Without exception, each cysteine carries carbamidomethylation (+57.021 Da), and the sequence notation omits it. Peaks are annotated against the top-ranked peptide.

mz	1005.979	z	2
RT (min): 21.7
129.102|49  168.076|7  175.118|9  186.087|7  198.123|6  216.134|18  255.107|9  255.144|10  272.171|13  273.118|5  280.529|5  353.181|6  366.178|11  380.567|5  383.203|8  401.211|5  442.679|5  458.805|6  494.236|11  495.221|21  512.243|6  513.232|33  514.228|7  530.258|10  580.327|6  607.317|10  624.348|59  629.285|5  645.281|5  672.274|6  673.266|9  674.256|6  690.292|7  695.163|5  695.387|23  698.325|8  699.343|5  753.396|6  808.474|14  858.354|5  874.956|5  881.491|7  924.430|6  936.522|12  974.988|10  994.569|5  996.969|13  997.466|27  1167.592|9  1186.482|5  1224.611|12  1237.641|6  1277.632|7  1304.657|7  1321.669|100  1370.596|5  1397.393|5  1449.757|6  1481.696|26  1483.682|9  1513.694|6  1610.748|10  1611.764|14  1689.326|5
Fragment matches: {"1321.669": "y13", "624.348": "y6", "513.232": "b5-NH3", "997.466": "parent-NH3(2+)", "1481.696": "y14", "695.387": "y7", "216.134": "internal-SK", "1611.764": "y15 13C", "808.474": "y8", "996.969": "parent-H2O(2+)", "272.171": "y2", "936.522": "y9", "1224.611": "y12", "1610.748": "y15", "607.317": "y6-NH3", "530.258": "b5", "255.144": "y2-NH3", "255.107": "b3-H2O", "1167.592": "y11", "175.118": "y1", "673.266": "b6-NH3", "383.203": "b4-H2O", "168.076": "b2-H2O", "186.087": "b2", "1304.657": "y13-NH3", "690.292": "b6", "198.123": "internal-SK-H2O", "353.181": "internal-PGPT", "672.274": "b6-H2O", "512.243": "b5-H2O", "1370.596": "b13-NH3", "273.118": "b3", "401.211": "b4", "1186.482": "b11-NH3"}
Interpretation: QGSKECPGCAQLAPGPTPR (0.99)
Mods: only the fixed ones | Precursor neutral mass: 2009.943 Da

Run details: Precursor fragmentation: HCD. Origin: chemical peptide synthesis.